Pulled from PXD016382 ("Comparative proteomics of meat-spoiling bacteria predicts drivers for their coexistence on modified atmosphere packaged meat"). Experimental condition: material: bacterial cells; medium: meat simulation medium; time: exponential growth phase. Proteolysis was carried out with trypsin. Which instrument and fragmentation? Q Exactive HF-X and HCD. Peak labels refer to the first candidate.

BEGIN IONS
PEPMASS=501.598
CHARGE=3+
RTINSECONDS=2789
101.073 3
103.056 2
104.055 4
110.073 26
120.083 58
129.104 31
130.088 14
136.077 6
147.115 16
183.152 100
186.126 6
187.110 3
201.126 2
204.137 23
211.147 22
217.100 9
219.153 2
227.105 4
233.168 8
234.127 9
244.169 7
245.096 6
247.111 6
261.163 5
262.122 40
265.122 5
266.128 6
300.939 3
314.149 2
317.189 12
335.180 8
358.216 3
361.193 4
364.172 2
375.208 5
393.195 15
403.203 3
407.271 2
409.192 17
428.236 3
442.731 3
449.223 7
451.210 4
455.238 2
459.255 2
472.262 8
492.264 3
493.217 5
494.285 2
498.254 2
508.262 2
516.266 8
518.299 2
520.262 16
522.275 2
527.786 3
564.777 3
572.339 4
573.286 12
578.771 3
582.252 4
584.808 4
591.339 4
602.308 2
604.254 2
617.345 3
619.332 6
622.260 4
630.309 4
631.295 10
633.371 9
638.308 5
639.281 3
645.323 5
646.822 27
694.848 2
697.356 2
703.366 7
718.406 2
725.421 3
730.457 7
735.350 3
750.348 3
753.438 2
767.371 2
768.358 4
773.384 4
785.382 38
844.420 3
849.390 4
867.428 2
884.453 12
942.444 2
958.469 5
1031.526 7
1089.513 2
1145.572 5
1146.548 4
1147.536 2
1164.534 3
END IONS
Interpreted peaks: y1 +K at 147.115, y2 +G at 204.137, y3 +M at 335.180, y4 +N at 449.223, y5 +A at 520.262, y7 +HQ at 785.382, y7^2 at 393.195, y8 +V at 884.453, y8^2 at 442.731, y9 +F at 1031.526, y9^2 at 516.266, y10 +N at 1145.572, y10^2 at 573.286, y11^2 +F at 646.822, y12^2 +I at 703.366, b2 +PI at 211.147, b3 +F at 358.216, b4 +N at 472.262, b5 +F at 619.332, b6 +V at 718.406, b7^2 +H at 428.236, b8^2 +Q at 492.264, b9^2 +A at 527.786, b10^2 +N at 584.808, y1-18 at 129.104, y1-17 at 130.088, y2-18 at 186.126, y2-17 at 187.110, y6-17 at 631.295, y7-17 at 768.358, y8-17 at 867.428, y10-17^2 at 564.777, y11-17^2 at 638.308, y12-17^2 at 694.848, b4-17 at 455.238, b5-17 at 602.308, a2 at 183.152, a5 at 591.339, int IF-28 at 233.168, int FN-28 at 234.127, int IF at 261.163, int FN at 262.122, int HQ at 266.128, int QAN at 314.149, int NFV at 361.193, int IFN at 375.208, int FNF at 409.192, int HQAN at 451.210, int NFVH at 498.254, int FNFV at 508.262, int IFNF at 522.275, immonium Q at 101.073, immonium M at 104.055, immonium H at 110.073, immonium F at 120.083
Suggested sequence: PIFNFVHQANMGK
Est. probability: 0.99
Other contenders: none
PTMs: none | Molecular formula: C69H103N19O17S | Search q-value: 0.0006 | Organism: Carnobacterium maltaromaticum